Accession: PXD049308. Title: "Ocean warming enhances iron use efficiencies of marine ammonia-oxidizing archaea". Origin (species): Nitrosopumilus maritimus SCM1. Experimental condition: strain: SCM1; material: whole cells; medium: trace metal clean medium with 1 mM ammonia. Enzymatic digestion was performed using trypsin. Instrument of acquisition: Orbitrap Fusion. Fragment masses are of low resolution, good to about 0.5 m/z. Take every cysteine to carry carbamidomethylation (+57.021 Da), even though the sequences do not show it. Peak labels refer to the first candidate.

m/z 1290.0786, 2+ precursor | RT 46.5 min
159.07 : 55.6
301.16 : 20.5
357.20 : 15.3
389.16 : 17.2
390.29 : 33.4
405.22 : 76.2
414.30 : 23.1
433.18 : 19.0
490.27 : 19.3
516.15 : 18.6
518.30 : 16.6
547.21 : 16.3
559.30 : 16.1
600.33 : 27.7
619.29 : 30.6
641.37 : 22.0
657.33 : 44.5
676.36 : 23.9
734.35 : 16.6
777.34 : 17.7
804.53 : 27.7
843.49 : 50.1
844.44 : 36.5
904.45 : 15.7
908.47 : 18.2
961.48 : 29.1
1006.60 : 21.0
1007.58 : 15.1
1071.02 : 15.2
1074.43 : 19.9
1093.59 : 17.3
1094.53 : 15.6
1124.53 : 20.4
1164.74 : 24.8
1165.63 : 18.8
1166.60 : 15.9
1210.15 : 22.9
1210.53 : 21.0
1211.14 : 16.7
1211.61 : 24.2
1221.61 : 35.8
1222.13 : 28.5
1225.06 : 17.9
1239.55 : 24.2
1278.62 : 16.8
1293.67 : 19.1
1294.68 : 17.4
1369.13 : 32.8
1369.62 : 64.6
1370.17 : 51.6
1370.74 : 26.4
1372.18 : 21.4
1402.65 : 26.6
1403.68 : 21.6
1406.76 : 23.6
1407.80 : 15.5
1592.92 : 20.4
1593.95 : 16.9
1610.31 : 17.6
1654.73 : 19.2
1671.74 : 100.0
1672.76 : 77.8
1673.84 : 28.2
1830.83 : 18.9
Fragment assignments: y3 +NEK = 390.29 | y5 +PI = 600.33 | y6 +G = 657.33 | y7 +F = 804.53 | y9 +CC = 1124.53 | y10 +D = 1239.55 | y11 +Y = 1402.65 | y14 +PTA = 1671.74 | b3 +FAW = 405.22 | b4 +I = 518.30 | b5 +T = 619.29 | b8 +MGT = 908.47 | y10-18 = 1221.61 | y14-17 = 1654.73 | a4 = 490.27 | immonium W = 159.07 | y11 iso1 = 1403.68 | y14 iso1 = 1672.76
What it could be:
* FAWITMGTPTAYDCCFGPINEK, probability 0.99
Calculated mass: 2578.1331 Da | Mass error: +3.7 ppm | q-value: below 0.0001 | Source protein: Alanine--tRNA ligase (alaS, A9A565) | Position in protein: 252-273